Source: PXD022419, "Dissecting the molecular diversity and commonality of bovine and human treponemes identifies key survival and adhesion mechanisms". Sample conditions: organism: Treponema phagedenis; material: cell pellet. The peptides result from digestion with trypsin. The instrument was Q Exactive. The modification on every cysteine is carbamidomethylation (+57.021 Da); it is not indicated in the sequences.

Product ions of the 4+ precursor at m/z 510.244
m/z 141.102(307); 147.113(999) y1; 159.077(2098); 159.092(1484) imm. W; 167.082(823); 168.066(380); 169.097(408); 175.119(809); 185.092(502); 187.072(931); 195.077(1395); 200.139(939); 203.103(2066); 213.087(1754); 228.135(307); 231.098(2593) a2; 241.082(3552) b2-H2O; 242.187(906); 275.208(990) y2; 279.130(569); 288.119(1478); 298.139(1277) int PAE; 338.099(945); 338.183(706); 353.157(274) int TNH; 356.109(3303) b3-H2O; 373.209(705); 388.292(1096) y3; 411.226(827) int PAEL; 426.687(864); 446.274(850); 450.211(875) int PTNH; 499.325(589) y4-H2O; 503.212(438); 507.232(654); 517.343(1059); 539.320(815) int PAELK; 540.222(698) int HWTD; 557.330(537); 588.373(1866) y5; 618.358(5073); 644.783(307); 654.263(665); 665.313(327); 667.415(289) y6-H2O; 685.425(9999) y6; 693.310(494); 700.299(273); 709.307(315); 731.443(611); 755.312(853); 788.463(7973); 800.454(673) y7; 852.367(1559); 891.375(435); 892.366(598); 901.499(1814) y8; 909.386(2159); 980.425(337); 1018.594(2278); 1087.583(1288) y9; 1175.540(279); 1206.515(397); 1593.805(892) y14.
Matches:
1) EEDAGPTNHWTDPAELKK - confident
Modifications: none
Calculated monoisotopic mass: 2036.9439 Da
Share of listed intensity explained: 43%
Bonds covered: 9 of 17
Protein match: Phosphoenolpyruvate carboxykinase [GTP] (pckG, A0A0B7H049)
Residues: 83-100
Another precursor seems to contribute: TEGITALSAR, charge 2, m/z 509.78; its peaks: y1 = 175.119, b3 = 288.119, y4 = 446.274, y6 = 618.358, y7 = 731.443, y8 = 788.463